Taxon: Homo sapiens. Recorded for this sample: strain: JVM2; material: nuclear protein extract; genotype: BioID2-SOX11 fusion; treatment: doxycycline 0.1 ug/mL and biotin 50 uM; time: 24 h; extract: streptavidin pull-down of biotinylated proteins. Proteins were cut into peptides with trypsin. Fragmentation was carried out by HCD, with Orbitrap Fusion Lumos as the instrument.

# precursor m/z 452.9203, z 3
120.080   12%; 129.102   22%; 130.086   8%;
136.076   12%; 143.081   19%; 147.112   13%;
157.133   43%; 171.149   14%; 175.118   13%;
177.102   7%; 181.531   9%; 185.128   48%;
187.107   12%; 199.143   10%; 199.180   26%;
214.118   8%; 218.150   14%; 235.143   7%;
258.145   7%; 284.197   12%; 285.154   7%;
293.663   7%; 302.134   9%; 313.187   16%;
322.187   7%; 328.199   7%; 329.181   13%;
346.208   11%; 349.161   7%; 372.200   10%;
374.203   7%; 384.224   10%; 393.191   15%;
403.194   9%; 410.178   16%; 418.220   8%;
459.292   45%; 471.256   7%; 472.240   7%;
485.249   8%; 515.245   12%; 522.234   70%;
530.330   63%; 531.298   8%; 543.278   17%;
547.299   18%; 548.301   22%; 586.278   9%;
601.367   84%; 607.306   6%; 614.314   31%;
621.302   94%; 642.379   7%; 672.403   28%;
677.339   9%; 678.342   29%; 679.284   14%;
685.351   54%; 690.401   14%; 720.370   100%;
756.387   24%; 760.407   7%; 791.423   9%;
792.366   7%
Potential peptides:
1) VDK[+58.0055]AAAAAAALQAK	70%
Neutral mass: 1355.739 Da
Fragment ions: y1-H2O at 129.102, y1-NH3 at 130.086, y1 at 147.112, a2 at 187.107, internal AAA at 214.118, y2 at 218.150, internal AAAA at 285.154, internal ALQ at 313.187, y3-H2O at 328.199, y3-NH3 at 329.181, y3 at 346.208, internal AALQ at 384.224, y4 at 459.292, b4 at 472.240, y5 at 530.330, b5 at 543.278, y6 at 601.367, b6 at 614.314, y7 at 672.403, b7 at 685.351, b8 at 756.387